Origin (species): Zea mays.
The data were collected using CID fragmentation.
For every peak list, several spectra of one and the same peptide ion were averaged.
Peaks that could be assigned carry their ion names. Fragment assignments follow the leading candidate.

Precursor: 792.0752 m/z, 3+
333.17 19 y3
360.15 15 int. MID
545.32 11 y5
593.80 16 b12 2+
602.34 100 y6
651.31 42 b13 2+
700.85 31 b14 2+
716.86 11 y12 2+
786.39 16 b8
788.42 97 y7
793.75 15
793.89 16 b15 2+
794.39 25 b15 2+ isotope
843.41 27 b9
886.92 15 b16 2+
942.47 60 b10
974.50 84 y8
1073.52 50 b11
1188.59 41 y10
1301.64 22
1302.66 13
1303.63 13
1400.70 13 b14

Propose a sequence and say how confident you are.
* KLTEAGADGVMIDVWWGLVEGK - 99%

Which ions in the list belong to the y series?
y3, y5, y6, y7, y8, y10 and y12.

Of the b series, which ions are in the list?
b8, b9, b10, b11, b12, b13, b14, b15 and b16.